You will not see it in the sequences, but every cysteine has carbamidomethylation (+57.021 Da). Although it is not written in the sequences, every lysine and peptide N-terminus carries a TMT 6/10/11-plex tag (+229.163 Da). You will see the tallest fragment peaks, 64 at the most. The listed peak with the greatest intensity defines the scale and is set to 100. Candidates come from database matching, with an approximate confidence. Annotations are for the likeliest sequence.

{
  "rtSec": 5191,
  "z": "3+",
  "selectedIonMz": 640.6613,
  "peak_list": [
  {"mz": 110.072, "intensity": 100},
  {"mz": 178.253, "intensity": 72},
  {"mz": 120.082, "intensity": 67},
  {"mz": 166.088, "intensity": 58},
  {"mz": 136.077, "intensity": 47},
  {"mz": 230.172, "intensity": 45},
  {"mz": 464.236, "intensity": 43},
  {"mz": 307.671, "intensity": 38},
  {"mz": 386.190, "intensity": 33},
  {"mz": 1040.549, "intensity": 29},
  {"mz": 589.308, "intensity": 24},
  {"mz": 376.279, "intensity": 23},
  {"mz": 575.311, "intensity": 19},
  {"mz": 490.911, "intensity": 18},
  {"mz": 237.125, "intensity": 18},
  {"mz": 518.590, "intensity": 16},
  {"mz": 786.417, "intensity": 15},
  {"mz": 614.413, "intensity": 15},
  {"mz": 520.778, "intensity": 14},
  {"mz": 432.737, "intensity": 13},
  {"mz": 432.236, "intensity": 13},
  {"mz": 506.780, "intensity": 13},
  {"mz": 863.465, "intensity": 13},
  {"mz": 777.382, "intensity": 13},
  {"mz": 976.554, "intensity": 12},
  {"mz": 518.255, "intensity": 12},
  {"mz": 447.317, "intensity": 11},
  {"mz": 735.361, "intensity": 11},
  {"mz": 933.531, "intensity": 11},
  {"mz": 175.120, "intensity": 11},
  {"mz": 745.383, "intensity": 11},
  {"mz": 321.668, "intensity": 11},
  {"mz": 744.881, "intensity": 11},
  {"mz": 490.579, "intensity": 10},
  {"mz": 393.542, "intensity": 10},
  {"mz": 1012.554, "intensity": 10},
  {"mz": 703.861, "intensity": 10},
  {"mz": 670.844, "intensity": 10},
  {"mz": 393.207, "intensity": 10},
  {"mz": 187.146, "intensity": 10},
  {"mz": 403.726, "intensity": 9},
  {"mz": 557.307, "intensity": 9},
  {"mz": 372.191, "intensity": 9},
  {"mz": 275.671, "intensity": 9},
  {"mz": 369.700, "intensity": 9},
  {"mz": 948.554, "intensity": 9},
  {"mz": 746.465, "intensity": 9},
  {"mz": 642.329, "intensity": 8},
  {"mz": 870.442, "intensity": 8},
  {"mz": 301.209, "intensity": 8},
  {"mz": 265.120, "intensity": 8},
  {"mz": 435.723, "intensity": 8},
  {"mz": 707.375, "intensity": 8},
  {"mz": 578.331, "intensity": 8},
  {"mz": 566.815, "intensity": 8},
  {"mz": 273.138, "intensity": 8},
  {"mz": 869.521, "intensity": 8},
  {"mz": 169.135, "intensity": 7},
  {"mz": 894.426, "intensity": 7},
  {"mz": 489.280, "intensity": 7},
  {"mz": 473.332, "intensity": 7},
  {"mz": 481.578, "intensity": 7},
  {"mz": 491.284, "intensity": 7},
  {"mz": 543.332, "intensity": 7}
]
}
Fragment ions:
ion	m/z
y1	166.09
y2	237.13
y10 2+	575.31
b1	301.21
b4	642.33
b4 2+	321.67
b5 2+	386.19
b6	870.44
b6 2+	435.72
b7 2+	464.24
b8	1040.55
b8 2+	520.78
b9 2+	589.31
b10 2+	670.84
b11 2+	735.36
b4-CH4SO	578.33
b5-CH4SO	707.38
b7-CH4SO	863.47
b8-CH4SO	976.55
a8	1012.55
immonium H	110.07
immonium F	120.08
immonium Y	136.08
whole tag	230.17
Possible peptides:
1) AM[Oxidation]GHEVGLHYETLAF, probability 70%
2) AMGH[Oxidation]EVGLHYETLAF, probability 30%
Source protein: PEGA domain-containing protein (Dhaf_4294, B8FUM9)
Observed mass: 1918.962 Da

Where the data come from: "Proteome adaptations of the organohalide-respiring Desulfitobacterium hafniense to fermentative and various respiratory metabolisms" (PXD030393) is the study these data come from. The material is from Desulfitobacterium hafniense DCB-2. Enzyme: trypsin. Instrument and fragmentation method: Orbitrap Fusion Lumos, HCD.